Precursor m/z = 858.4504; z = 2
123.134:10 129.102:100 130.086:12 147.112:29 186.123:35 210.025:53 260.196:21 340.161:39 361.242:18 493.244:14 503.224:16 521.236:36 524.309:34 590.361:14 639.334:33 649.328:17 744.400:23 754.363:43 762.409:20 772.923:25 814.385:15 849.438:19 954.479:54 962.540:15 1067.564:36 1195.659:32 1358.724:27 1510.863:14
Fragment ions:
147.11,y1 +K
260.20,y2 +I
361.24,y3 +T
524.31,y4 +Y
639.33,y5 +D
754.36,y6 +N[Deamidated]
954.48,y8 +TV
1067.56,y9 +I
1195.66,y10 +K
1358.72,y11 +Y
521.24,b5
649.33,b6 +K
762.41,b7 +I
962.54,b9 +TV
129.10,y1-H2O
130.09,y1-NH3
340.16,b4-H2O
503.22,b5-H2O
744.40,b7-H2O
493.24,a5
849.44,prec-H2O^2
186.12,internal-GK
Peptide matches:
* GDGKYKITVN[Deamidated]DYTIK (confident)
Modified residues: deamidation on N10
Elemental formula: C77H122N18O26
Calculated mass: 1714.8778 Da
Error: +4.9 ppm
Share of listed intensity explained: 84%
Backbone bonds with an ion: 10 of 14
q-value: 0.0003
Precursor neutral mass: 1714.886 Da
Residues whose order the peaks leave open: G1-K4, T8-V9

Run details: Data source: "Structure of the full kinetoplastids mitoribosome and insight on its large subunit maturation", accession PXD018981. Species in the dataset: Leishmania tarentolae and Trypanosoma cruzi cruzi. Protease: trypsin. Spectra were acquired on Q Exactive.